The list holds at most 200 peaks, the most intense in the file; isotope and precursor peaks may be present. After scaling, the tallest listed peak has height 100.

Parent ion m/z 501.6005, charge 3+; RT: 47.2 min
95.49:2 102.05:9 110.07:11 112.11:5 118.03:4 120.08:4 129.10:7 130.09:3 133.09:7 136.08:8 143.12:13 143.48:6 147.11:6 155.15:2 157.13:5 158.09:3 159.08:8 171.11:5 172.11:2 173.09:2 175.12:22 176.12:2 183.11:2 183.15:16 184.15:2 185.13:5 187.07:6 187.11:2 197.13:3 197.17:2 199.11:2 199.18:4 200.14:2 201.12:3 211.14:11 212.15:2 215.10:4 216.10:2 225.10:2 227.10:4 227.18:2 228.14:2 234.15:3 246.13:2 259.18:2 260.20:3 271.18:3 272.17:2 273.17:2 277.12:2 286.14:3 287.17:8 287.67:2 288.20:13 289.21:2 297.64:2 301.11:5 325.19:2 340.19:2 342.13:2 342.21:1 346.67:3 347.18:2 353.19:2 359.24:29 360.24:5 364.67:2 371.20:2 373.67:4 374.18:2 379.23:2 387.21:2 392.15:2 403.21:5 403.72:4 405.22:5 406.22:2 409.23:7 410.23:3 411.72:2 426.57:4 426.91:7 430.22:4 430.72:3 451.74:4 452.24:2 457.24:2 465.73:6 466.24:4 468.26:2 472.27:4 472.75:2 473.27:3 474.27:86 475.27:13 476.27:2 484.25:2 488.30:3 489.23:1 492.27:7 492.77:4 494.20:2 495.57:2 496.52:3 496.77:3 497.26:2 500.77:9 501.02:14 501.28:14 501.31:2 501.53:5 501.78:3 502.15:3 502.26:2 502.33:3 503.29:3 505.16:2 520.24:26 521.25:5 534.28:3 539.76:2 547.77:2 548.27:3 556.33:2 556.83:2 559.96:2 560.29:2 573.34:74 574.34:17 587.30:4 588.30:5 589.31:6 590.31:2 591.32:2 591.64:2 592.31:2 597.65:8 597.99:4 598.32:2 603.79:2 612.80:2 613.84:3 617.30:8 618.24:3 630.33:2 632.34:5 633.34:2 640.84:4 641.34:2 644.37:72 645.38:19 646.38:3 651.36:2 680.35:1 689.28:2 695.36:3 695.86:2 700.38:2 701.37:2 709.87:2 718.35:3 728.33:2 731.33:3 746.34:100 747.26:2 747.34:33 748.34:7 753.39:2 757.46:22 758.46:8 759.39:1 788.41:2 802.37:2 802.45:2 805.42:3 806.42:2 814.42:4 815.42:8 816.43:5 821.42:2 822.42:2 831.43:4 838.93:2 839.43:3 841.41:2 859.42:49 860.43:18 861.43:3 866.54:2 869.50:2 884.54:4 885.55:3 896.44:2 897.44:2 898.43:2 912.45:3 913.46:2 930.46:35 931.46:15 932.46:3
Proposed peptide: KLM[+31.9898]DPELAVDALR, 0.90
Modifications: dioxidation on M3
Bonds covered: 10 of 12
From protein: Condensin complex subunit 1 (dpy-28, Q9U2M1)
Location: 882-894
Protein's organism: Caenorhabditis elegans
Neutral mass: 1501.780 Da
Stretches of unproven order: K1-M3
Peak labels: 102.05 -> imm. E | 143.12 -> int(AV-CO) | 157.13 -> int(LA-CO) | 158.09 -> y1-NH3 | 159.08 -> int(DA-CO) | 171.11 -> int(AV) | 175.12 -> y1 | 176.12 -> y1 M+1 | 185.13 -> int(LA) | 187.07 -> int(DA) | 187.11 -> int(VD-CO) | 199.11 -> int(PE-CO) | 215.10 -> int(VD) | 227.10 -> int(PE) | 271.18 -> y2-NH3 | 277.12 -> int(LM[+31.9898]) | 286.14 -> int(AVD) | 287.17 -> y5²⁺ | 287.67 -> y5²⁺ M+1 | 288.20 -> y2 | 289.21 -> y2 M+1 | 340.19 -> int(PEL) | 342.13 -> int(DPE) | 342.21 -> y3-NH3 | 359.24 -> y3 | 360.24 -> y3 M+1 | 364.67 -> b6-H2O²⁺ | 373.67 -> b6²⁺ | 374.18 -> b6²⁺ M+1 | 379.23 -> y7²⁺ | 387.21 -> b3-H2O | 392.15 -> int(LM[+31.9898]D) | 405.22 -> b3 | 406.22 -> b3 M+1 | 430.22 -> b7²⁺ | 430.72 -> b7²⁺ M+1 | 457.24 -> y4-NH3 | 465.73 -> b8²⁺ | 466.24 -> b8²⁺ M+1 | 474.27 -> y4 | 475.27 -> y4 M+1 | 476.27 -> y4 M+2 | 505.16 -> int(M[+31.9898]DPE) | 520.24 -> b4 | 521.25 -> b4 M+1 | 573.34 -> y5 | 574.34 -> y5 M+1 | 617.30 -> b5 | 644.37 -> y6 | 645.38 -> y6 M+1 | 646.38 -> y6 M+2 | 718.35 -> a6 | 728.33 -> b6-H2O | 746.34 -> b6 | 747.34 -> b6 M+1 | 748.34 -> b6 M+2 | 757.46 -> y7 | 758.46 -> y7 M+1 | 831.43 -> a7 | 841.41 -> b7-H2O | 859.42 -> b7 | 860.43 -> b7 M+1 | 861.43 -> b7 M+2 | 912.45 -> b8-H2O | 913.46 -> b8-H2O M+1 | 930.46 -> b8 | 931.46 -> b8 M+1

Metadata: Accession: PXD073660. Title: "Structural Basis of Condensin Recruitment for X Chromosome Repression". This one is from Caenorhabditis elegans. Sample details: treatment: BS3 cross-linking; dose: 0.5 mM BS3; extract: in-gel trypsin digest of cross-linked bands. The digestion used trypsin. Spectrometer: Orbitrap Ascend.